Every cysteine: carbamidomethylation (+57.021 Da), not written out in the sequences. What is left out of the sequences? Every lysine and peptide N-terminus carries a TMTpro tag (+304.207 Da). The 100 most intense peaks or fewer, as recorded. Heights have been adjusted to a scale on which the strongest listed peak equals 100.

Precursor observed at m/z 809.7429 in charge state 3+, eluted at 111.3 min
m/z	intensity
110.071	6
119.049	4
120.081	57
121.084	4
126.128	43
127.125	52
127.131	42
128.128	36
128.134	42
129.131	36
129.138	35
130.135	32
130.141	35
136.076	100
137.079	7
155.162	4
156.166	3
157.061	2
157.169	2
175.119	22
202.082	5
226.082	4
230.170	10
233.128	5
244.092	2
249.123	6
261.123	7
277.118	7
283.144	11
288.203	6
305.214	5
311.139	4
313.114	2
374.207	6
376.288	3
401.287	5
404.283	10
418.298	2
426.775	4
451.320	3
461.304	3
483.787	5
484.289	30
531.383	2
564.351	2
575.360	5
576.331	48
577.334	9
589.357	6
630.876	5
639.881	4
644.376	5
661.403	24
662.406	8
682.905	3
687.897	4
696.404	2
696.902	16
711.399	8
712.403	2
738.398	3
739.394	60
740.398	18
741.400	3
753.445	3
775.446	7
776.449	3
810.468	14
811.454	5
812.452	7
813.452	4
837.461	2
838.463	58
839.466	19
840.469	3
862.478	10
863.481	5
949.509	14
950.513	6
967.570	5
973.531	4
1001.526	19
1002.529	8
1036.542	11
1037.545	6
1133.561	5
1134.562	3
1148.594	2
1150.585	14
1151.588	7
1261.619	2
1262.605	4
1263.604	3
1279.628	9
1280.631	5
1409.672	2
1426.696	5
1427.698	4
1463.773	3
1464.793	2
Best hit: VGDYVYFENSSSNPYLIR - 99%
Monoisotopic mass: 2426.2079 Da | Mass error: -0.4 ppm | Backbone bonds with an ion: 17 of 17 | Measured neutral mass: 2426.207 Da
Matched peaks: 136.076 Imm-Y, 739.394 b4, 838.463 b5, 120.081 Imm-F, 127.125 reporter, 576.331 b3, 126.128 reporter, 127.131 reporter, 128.134 reporter, 128.128 reporter, 129.131 reporter, 130.141 reporter, 129.138 reporter, 130.135 reporter, 661.403 y5, 175.119 y1, 1001.526 b6, 839.466 b5 isotope, 740.398 b4 isotope, 1150.585 y10, 810.468 a5, 949.509 y8, 283.144 int. YF-CO, 1036.542 y9, 404.283 b1, 862.478 y7, 1279.628 y11, 577.334 b3 isotope, 711.399 a4, 1002.529 b6 isotope, 662.406 y5 isotope, 1151.588 y10 isotope, 277.118 int. FE, 775.446 y6, 137.079 Imm-Y isotope, 261.123 int. PY, 288.203 y2, 950.513 y8 isotope, 374.207 int. PYL, 1037.545 y9 isotope, 249.123 int. FE-CO, 401.287 y3, 1133.561 y10-NH3, 202.082 int. NS, 863.481 y7 isotope, 233.128 int. PY-CO, 305.214 whole tag, 1426.696 y12, 1280.631 y11 isotope, 644.376 y5-NH3, 1262.605 y11-NH3, 973.531 a6, 311.139 int. YF, 121.084 Imm-F isotope, 226.082 int. EN-H2O, 1427.698 y12 isotope, 840.469 b5 2nd isotope, 776.449 y6 isotope, 1134.562 y10-NH3 isotope, 376.288 a1, 741.400 b4 2nd isotope, 461.304 b2, 1263.604 y11-NH3 isotope, 712.403 a4 isotope, 1261.619 y11-H2O, 1409.672 y12-NH3, 564.351 y4, 244.092 int. EN, 1148.594 b7

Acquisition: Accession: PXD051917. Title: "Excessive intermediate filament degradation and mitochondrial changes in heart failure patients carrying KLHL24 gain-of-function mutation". The sample was sourced from Homo sapiens. Digested with trypsin. Instrument and fragmentation method: Orbitrap Exploris 480, HCD.